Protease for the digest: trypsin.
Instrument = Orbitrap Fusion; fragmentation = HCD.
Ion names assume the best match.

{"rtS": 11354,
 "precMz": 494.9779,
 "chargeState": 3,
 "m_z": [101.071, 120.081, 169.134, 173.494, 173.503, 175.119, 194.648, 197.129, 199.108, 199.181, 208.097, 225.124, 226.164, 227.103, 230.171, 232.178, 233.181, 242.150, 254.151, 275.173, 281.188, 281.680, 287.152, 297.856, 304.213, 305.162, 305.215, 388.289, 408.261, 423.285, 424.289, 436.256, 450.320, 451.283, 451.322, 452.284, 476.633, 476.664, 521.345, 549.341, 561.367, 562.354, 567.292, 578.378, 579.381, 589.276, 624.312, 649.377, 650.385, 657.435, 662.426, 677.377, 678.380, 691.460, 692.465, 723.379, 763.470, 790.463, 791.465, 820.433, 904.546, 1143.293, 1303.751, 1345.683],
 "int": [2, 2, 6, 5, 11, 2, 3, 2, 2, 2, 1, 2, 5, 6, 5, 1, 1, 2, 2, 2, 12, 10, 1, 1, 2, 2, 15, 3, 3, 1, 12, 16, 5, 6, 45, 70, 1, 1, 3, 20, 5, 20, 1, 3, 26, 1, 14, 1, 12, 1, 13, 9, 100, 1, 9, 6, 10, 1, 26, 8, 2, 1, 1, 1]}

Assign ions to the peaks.
451.322 = y1 +K(+304.21), 226.164 = y1++, 579.381 = y2 +Q, 692.465 = y3 +L, 452.284 = b1 +(+304.21)-F, 549.341 = b2 +P, 678.380 = b3 +E, 791.465 = b4 +I, 904.546 = b5 +L, 561.367 = y2-H2O, 562.354 = y2-NH3, 281.680 = y2-NH3++, 424.289 = a1, 521.345 = a2, 650.385 = a3, 763.470 = a4, 199.108 = PE-CO internal, 227.103 = PE internal, 242.150 = LQ internal, 101.071 = imm(Q), 120.081 = imm(F), 305.215 = cleaved tag

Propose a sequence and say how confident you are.
(+304.21)-FPEILQK(+304.21) (prob. 99%)

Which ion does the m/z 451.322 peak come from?
The ion at m/z 451.322 is y1, corresponding to the last residue (K), charge 1+.

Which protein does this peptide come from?
Arginine--tRNA ligase, cytoplasmic (Rars1, Q9D0I9), residues 581 to 587.